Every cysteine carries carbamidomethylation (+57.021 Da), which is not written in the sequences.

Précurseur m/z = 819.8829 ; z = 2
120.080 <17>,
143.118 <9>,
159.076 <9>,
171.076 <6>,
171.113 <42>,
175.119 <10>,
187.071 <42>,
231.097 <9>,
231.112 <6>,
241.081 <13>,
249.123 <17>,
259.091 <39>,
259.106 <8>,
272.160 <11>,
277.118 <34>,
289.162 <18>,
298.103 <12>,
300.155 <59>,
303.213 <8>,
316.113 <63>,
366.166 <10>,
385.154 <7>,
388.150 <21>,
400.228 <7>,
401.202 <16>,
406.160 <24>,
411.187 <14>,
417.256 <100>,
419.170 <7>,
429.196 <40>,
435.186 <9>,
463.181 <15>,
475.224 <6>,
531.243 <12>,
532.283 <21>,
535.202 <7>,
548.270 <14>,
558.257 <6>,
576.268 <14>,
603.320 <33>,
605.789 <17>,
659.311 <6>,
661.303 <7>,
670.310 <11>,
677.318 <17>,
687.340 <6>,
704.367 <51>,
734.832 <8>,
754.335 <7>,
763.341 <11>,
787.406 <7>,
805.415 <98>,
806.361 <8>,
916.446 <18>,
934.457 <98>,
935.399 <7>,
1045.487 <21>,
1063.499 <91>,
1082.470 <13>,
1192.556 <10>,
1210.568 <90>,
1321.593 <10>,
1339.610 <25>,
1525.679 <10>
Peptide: LGQ(deam)EFEETTADNRK (prob. 0.99)
Elemental formula: C68H107N19O28
Monoisotopic mass: 1637.7533 Da
Intensity explained: 91%
Cleavages seen: 12 of 13
Protein: Myelin P2 protein (PMP2, P02689)
Residues: 67-80
Residues the ladder does not order: R13-K14
Peak labels:
mz,ion
303.213,y2
417.256,y3
532.283,y4
603.320,y5
704.367,y6
805.415,y7
934.457,y8
1063.499,y9
1210.568,y10
605.789,y10 2+
1339.610,y11
670.310,y11 2+
734.832,y12 2+
1525.679,y13
763.341,y13 2+
171.113,b2
300.155,b3
429.196,b4
576.268,b5
935.399,b8
400.228,y3-NH3
687.340,y6-NH3
787.406,y7-H2O
916.446,y8-H2O
1045.487,y9-H2O
1192.556,y10-H2O
1321.593,y11-H2O
661.303,y11-H2O 2+
754.335,y13-H2O 2+
411.187,b4-H2O
558.257,b5-H2O
143.118,a2
272.160,a3
401.202,a4
548.270,a5
159.076,internal GQ(deam)-CO
187.071,internal GQ(deam)
231.097,internal ET
241.081,internal Q(deam)E-H2O
249.123,internal EF-CO
259.091,internal Q(deam)E
259.106,internal EF-H2O
277.118,internal EF
298.103,internal GQ(deam)E-H2O
316.113,internal GQ(deam)E
388.150,internal Q(deam)EF-H2O
406.160,internal Q(deam)EF
463.181,internal GQ(deam)EF
535.202,internal Q(deam)EFE
120.080,imm. F

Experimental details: Species: Homo sapiens. Recorded for this sample: clinical group: histologically normal; time: adult; material: spinal cord; extract: basic reversed-phase peptide fractionation; method: basic reversed-phase fractionation, LTQ Orbitrap Elite; fraction: 15. The digesting enzyme was trypsin. Which fragmentation method? HCD.